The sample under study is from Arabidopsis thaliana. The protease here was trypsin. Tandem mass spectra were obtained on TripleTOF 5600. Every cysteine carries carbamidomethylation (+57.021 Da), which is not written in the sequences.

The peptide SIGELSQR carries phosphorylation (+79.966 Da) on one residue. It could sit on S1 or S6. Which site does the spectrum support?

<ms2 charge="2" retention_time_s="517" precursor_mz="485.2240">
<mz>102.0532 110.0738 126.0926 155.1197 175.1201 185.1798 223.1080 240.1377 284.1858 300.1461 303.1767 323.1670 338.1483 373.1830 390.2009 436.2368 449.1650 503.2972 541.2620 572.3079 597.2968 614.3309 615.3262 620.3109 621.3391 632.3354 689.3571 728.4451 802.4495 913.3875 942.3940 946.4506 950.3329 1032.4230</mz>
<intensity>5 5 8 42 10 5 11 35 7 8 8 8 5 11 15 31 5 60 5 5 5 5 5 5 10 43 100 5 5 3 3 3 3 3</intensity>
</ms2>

S1 fits y4 at 503.2972, y5 at 632.3354 and y6 at 689.3571; the alternative, S6, fails to. The modification is placed on S1, which gives S[Phospho]IGELSQR.

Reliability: 99%
Ions assigned:
175.1201 y1
240.1377 b3-H3PO4
303.1767 y2
373.1830 y3-NH3
436.2368 precursor-H3PO4++
503.2972 y4
614.3309 y5-H2O
632.3354 y5
689.3571 y6
802.4495 y7